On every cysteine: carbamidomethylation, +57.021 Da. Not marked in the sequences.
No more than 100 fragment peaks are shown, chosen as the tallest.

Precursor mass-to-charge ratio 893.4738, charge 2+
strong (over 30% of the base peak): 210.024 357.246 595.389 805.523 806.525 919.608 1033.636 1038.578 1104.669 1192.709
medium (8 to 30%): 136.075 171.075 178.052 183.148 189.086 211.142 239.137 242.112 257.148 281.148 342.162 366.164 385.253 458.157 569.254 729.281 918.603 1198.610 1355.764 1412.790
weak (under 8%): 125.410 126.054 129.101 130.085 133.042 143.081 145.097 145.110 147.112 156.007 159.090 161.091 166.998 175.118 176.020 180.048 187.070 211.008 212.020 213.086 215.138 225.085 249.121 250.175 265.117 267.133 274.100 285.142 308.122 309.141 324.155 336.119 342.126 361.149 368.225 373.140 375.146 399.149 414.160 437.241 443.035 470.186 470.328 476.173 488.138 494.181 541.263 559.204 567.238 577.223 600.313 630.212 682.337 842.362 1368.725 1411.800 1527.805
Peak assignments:
* 136.075 = Imm-Y
* 161.091 = a2
* 171.075 = b2-18
* 175.118 = y1
* 189.086 = b2
* 242.112 = b3-18
* 274.100 = int SAD
* 308.122 = int GYS
* 336.119 = int DGY
* 368.225 = y3-17
* 375.146 = b4
* 385.253 = y3
* 414.160 = b5-18
* 577.223 = b6-18
* 595.389 = y5
* 805.523 = y7
* 918.603 = y8
* 1033.636 = y9
* 1104.669 = y10
First choice: STADGYSADLPLPLPIR [high]
Molecular formula: C80H128N20O26 | Theoretical neutral mass: 1784.9309 Da | Error: +1.2 ppm | Intensity explained: 30% | Organism: Homo sapiens | Stretches of unproven order: S1-T2, A3-D4, G5-S7, P11-L12, P13-L14, P15-I16

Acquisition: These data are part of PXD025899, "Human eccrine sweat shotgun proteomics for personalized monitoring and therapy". organism=Homo sapiens. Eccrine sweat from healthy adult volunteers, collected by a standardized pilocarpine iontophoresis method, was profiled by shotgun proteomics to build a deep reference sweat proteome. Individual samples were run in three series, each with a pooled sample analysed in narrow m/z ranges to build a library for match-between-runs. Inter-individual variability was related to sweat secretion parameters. The digestion used trypsin. Recorded on Q Exactive Plus. Processing: isotope clusters collapsed and converted to charge 1; other peaks left as measured.